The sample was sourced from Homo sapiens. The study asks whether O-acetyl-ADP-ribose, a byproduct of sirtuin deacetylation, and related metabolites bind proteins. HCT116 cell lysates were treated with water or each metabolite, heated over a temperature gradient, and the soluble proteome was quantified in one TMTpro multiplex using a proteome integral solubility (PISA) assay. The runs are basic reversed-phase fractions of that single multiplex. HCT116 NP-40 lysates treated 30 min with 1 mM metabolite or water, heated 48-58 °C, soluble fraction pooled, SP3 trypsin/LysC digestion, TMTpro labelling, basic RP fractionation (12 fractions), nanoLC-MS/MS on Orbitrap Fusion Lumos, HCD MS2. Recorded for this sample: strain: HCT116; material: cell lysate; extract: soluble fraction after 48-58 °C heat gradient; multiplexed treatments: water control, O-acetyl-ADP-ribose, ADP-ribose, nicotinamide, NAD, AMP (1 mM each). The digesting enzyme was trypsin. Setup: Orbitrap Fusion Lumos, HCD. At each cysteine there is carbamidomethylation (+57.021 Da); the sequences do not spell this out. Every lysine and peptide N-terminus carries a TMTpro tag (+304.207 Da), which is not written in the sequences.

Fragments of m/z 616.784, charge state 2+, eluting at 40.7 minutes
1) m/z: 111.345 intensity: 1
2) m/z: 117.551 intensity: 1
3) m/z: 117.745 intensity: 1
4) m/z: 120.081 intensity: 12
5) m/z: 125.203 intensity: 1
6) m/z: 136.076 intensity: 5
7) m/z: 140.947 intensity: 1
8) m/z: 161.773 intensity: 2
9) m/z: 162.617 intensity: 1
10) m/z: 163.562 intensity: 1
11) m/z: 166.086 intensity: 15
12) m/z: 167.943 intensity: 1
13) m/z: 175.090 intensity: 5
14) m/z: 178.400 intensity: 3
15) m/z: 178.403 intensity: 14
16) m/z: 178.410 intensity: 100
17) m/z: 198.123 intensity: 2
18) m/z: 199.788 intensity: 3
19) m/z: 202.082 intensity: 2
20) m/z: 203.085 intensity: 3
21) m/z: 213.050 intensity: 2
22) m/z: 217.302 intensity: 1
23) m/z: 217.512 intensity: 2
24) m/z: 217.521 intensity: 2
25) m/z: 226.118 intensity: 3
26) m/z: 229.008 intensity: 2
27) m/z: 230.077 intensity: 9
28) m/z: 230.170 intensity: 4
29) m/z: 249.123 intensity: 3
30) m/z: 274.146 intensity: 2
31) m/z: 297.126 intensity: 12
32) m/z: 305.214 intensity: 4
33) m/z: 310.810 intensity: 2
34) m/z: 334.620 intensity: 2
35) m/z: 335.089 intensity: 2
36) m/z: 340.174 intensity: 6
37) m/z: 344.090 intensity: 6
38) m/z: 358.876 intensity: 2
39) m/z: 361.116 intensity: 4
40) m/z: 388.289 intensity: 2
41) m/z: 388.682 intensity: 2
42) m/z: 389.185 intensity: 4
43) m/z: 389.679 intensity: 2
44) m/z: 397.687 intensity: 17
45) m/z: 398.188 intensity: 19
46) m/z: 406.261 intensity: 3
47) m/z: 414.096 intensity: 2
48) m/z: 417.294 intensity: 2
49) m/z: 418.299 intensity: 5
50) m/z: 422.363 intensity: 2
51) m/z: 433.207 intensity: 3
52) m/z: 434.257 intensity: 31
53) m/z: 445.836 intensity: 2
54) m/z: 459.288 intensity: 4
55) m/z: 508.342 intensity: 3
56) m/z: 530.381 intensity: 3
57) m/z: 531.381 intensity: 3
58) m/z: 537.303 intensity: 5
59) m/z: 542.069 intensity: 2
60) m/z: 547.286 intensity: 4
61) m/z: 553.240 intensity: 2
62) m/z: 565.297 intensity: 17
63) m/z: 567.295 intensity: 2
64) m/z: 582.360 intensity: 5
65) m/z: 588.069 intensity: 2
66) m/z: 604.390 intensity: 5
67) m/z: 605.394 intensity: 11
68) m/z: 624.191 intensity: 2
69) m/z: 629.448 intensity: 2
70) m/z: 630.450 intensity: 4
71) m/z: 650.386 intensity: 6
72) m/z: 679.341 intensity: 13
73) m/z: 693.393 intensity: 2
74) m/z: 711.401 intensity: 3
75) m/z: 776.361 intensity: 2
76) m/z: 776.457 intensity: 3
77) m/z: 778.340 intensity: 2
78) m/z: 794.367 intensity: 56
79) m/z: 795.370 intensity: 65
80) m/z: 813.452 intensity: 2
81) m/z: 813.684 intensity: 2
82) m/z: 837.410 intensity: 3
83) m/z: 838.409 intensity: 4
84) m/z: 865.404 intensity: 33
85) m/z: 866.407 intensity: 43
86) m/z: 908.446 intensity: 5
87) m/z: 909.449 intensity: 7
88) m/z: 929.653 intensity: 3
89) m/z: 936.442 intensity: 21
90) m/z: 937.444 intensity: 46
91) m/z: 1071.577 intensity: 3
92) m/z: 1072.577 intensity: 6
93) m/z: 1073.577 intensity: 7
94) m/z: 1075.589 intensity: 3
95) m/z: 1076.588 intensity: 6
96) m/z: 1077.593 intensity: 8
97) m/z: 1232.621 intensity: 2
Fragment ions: [(120.081, "Imm-F"), (166.086, "y1"), (297.126, "y2"), (305.214, "cleaved tag"), (361.116, "internal MND"), (406.261, "a1"), (434.257, "b1"), (537.303, "a2"), (547.286, "b2-H2O"), (565.297, "b2"), (679.341, "b3"), (776.361, "b4-H2O"), (794.367, "b4"), (837.410, "a5"), (865.404, "b5"), (908.446, "a6"), (936.442, "b6")]
Candidate: EMNDAAMF
Confidence: secure, 99%
Mods: only the fixed ones
Theoretical neutral mass: 1231.5538 Da
Matched intensity: 31%
Backbone bonds with an ion: 7 of 7
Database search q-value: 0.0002
Protein: Adenylyl cyclase-associated protein 1 (CAP1, Q01518)
Observed mass: 1231.553 Da
Peptide ends: one end was not made by the enzyme
Order not fixed by the main ion series: none